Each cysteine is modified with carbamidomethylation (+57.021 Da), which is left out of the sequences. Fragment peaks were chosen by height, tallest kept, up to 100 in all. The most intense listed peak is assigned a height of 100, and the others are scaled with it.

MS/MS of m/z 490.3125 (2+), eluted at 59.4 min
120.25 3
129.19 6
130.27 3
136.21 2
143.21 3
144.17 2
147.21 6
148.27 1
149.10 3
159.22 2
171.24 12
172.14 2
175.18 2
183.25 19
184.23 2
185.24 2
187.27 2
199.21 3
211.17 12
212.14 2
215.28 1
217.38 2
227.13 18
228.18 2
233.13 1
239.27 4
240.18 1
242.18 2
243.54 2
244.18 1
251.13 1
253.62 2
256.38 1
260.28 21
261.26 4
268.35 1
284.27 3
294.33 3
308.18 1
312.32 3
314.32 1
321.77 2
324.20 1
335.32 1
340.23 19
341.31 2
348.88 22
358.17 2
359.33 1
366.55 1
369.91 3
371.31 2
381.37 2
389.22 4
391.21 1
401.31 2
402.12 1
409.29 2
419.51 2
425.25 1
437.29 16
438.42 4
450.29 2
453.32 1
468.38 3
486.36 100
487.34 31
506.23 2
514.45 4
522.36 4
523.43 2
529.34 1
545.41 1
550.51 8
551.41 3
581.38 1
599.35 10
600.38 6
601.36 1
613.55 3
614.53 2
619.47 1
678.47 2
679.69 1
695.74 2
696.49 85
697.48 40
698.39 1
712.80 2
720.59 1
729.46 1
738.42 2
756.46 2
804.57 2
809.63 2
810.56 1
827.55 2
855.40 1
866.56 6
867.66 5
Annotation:
y1-H2O 129.19
a2 143.21
y1 147.21
b2 171.24
y2-H2O 242.18
y2 260.28
b3 284.27
y6^2 348.88
b4 381.37
y3 389.22
y4-H2O 468.38
y4 486.36
y4+i 487.34
y5 599.35
y6 696.49
y6+i 697.48
y7 809.63
y7+i 810.56
y8 866.56
Ranked matches: {"LGIPLPEIK": "99%"}
Molecular formula: C47H82N10O12
Calculated monoisotopic mass: 978.6114 Da
Precursor mass error: -0.9 ppm
Matched intensity: 59%
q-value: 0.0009
Protein match: Carbamoyl-phosphate synthase [ammonia], mitochondrial (CPS1, P31327)
Position in protein: 743-751
Protein's organism: Homo sapiens
Specificity: one end was not made by the enzyme

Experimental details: Source organism: Homo sapiens. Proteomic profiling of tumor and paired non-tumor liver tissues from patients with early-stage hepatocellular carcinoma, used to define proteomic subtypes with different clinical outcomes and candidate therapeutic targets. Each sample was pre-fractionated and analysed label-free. Protein digestion was performed with trypsin. Acquisition: HCD on Orbitrap Fusion. Low-resolution MS/MS; allow 0.5 m/z on fragment masses.